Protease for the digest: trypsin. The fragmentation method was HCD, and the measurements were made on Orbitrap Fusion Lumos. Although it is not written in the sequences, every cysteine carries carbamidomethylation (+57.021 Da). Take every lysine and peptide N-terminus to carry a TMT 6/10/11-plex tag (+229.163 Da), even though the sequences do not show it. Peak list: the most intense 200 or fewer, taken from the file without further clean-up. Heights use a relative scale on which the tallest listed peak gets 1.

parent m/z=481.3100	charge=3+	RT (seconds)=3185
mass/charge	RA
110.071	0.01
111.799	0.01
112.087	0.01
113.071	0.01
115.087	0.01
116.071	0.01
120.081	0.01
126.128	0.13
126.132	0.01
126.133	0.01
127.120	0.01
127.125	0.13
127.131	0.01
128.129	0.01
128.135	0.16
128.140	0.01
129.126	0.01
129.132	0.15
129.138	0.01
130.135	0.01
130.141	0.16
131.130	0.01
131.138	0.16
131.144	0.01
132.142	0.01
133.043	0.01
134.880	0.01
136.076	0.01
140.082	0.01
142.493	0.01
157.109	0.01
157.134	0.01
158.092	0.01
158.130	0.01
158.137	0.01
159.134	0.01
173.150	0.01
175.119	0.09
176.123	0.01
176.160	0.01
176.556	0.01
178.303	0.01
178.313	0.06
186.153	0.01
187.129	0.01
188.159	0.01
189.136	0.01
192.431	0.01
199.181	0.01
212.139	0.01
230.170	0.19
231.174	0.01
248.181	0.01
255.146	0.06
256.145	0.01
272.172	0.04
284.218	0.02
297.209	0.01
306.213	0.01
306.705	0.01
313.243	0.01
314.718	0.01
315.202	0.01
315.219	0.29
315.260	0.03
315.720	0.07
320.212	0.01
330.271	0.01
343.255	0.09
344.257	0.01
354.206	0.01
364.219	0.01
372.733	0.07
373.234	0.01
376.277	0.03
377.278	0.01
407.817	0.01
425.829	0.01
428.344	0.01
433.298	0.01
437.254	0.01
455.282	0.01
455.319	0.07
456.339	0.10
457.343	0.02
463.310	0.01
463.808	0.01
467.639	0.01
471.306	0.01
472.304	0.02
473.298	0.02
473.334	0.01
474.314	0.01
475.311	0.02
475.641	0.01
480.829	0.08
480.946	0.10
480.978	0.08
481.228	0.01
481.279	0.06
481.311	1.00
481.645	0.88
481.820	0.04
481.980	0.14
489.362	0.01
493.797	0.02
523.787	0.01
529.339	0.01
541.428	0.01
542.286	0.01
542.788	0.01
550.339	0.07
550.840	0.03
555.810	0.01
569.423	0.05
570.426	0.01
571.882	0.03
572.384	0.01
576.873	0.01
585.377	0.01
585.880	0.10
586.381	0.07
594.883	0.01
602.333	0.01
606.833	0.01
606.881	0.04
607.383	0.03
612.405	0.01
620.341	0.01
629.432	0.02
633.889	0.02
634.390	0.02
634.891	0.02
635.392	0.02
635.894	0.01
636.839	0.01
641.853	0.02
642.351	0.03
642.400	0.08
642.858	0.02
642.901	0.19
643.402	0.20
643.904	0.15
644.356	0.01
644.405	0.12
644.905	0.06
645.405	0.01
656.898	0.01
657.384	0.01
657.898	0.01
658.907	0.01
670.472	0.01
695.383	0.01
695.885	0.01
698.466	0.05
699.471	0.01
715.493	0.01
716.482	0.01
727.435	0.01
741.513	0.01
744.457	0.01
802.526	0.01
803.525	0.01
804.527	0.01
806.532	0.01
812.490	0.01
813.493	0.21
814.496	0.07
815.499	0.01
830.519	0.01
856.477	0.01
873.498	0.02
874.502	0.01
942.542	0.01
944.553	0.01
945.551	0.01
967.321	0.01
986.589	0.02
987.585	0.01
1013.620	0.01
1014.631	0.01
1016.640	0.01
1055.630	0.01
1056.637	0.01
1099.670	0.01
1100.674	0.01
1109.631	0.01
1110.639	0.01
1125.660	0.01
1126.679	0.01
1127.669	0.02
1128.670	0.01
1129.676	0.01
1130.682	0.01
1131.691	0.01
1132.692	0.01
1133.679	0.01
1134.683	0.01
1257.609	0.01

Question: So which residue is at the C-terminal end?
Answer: Arginine (R)

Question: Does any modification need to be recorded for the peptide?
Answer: No, none.

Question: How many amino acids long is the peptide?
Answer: It has 8 residues.

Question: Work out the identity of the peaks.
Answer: [(175.119, "y1"), (272.172, "y2"), (629.432, "y3"), (315.219, "y3^2+"), (744.457, "y4"), (372.733, "y4^2+"), (873.498, "y5"), (437.254, "y5^2+"), (986.589, "y6"), (493.797, "y6^2+"), (1099.670, "y7"), (550.339, "y7^2+"), (343.255, "b1"), (456.339, "b2"), (569.423, "b3"), (698.466, "b4"), (813.493, "b5"), (585.880, "b6^2+"), (157.109, "y1-H2O"), (158.092, "y1-NH3"), (255.146, "y2-NH3"), (612.405, "y3-NH3"), (306.705, "y3-NH3^2+"), (727.435, "y4-NH3"), (364.219, "y4-NH3^2+"), (856.477, "y5-NH3"), (576.873, "b6-H2O^2+"), (315.260, "a1"), (428.344, "a2"), (541.428, "a3"), (670.472, "a4"), (475.311, "parent-H2O^3+"), (481.311, "parent^3+"), (455.319, "internal KP"), (602.333, "internal EDK"), (112.087, "imm R-NH3"), (230.170, "intact tag"), (126.128, "tag reporter"), (126.132, "tag reporter"), (126.133, "tag reporter"), (127.120, "tag reporter"), (127.125, "tag reporter"), (127.131, "tag reporter"), (128.129, "tag reporter"), (128.135, "tag reporter"), (128.140, "tag reporter"), (129.126, "tag reporter"), (129.132, "tag reporter"), (129.138, "tag reporter"), (130.135, "tag reporter"), (130.141, "tag reporter"), (131.138, "tag reporter"), (131.144, "tag reporter"), (132.142, "tag reporter 13C"), (176.123, "y1 13C"), (231.174, "intact tag 13C"), (315.720, "y3^2+ 13C"), (344.257, "b1 13C"), (373.234, "y4^2+ 13C"), (457.343, "b2 13C"), (475.641, "parent-H2O^3+ 13C"), (481.645, "parent^3+ 13C"), (481.980, "parent^3+ 13C2"), (550.840, "y7^2+ 13C"), (570.426, "b3 13C"), (586.381, "b6^2+ 13C"), (699.471, "b4 13C"), (814.496, "b5 13C"), (815.499, "b5 13C2"), (874.502, "y5 13C"), (987.585, "y6 13C"), (1100.674, "y7 13C")]

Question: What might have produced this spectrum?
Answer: LLIEDKPR
Certainty: 99%

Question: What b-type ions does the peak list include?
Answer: b1, b2, b3, b4, b5 and b6.

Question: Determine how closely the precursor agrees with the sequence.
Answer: We calculate m/z 481.3096, so the error is +0.8 ppm.

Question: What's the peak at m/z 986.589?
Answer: The identity of the m/z 986.589 peak is y6: the last 6 residues (IEDKPR), charge 1+.